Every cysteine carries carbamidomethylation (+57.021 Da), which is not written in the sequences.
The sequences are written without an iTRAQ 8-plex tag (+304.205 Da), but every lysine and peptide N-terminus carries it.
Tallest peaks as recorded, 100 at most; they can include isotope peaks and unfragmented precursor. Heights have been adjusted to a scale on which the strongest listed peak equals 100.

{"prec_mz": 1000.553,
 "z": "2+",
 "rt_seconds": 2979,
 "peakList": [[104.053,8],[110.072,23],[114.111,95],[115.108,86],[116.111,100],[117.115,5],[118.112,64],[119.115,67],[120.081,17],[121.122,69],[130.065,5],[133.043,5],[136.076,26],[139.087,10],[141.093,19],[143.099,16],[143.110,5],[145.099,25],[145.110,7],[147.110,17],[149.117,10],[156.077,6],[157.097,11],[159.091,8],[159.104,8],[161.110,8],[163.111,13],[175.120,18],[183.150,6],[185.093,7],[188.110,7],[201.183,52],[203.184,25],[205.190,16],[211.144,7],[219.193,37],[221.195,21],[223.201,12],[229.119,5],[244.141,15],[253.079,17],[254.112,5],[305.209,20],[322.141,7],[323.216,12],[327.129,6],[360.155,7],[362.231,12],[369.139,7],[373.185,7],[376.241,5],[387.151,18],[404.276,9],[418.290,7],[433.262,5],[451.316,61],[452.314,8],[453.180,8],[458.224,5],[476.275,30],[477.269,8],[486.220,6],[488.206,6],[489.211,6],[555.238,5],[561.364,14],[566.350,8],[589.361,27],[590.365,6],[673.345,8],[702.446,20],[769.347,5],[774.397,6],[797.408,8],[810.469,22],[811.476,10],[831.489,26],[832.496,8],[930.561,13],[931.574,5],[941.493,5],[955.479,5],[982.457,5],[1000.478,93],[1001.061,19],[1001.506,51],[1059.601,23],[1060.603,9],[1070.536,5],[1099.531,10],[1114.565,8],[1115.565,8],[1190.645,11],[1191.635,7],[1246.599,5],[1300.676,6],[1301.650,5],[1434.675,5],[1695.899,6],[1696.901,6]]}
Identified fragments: 451.32 -> y1 | 566.35 -> y2 | 810.47 -> y4 | 941.49 -> y5 | 1070.54 -> y6 | 362.23 -> b1 | 476.28 -> b2 | 589.36 -> b3 | 702.45 -> b4 | 831.49 -> b5 | 930.56 -> b6 | 1059.60 -> b7 | 1190.65 -> b8 | 561.36 -> a3 | 360.16 -> int PFD | 104.05 -> imm(M) | 114.11 -> tag reporter | 115.11 -> tag reporter | 116.11 -> tag reporter | 117.12 -> tag reporter | 118.11 -> tag reporter | 119.12 -> tag reporter | 121.12 -> tag reporter | 590.37 -> b3 isotope | 811.48 -> y4 isotope | 832.50 -> b5 isotope | 1060.60 -> b7 isotope
Rank 1: GNIIEVEMPFDK - confident, 99%
PTMs: only the fixed ones
Elemental formula: C76[13C]14H146N20[15N]2O26S
Monoisotopic mass: 1999.0910 Da
Bonds covered: 10 of 11
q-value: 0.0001
Observed mass: 1999.091 Da

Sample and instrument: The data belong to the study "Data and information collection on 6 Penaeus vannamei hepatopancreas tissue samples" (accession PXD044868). organism=Penaeus vannamei. The sample: material: hepatopancreas; treatment: white spot syndrome virus infection; time: 12 h post infection. The sample was digested using trypsin. Measurements were performed with Q Exactive HF as the instrument.